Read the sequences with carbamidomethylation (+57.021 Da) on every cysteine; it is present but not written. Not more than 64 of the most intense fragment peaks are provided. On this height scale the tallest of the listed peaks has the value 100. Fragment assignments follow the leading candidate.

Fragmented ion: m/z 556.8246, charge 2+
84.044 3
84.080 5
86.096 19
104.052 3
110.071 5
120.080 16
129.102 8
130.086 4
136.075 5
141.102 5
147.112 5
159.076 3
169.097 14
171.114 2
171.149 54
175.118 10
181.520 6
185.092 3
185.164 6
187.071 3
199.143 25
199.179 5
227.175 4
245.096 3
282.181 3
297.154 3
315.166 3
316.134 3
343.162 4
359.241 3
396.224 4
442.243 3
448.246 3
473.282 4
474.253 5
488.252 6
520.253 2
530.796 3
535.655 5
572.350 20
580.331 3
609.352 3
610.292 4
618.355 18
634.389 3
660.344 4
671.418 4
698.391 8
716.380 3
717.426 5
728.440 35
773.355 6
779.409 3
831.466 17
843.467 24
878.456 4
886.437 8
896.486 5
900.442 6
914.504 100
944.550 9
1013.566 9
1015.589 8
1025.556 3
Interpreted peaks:
ion	m/z
y1 +R	175.118
y3 +AL	359.241
y4 +N	473.282
y5 +V	572.350
y6 +V	671.418
y7 +G	728.440
y8 +D	843.467
y9 +A	914.504
y10 +V	1013.566
b2 +VV	199.143
y9-H2O	896.486
a2	171.149
internal-AD-CO	159.076
internal-VA	171.114
internal-AD	187.071
internal-VADG	343.162
immonium L/I	86.096
Match: VVADGVVNALR - very high
Elemental formula: C48H85N15O15
Theoretical neutral mass: 1111.6350 Da
Explained intensity: 56%
Cleavages seen: 9 of 10
Protein: Uncharacterized protein (TGME49_239300, S8GG84)
Taxon: Toxoplasma gondii
Precursor neutral mass: 1111.635 Da

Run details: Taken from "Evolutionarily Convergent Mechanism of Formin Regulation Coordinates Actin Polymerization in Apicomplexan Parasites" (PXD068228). Sample species: Toxoplasma gondii ME49. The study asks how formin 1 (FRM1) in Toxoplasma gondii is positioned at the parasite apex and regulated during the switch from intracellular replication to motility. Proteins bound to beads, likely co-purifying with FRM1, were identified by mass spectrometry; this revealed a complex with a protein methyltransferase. Experimental condition: strain: ME49; extract: in-gel tryptic digest. Digestion enzyme: trypsin. Mass spectrometer used: Orbitrap Eclipse.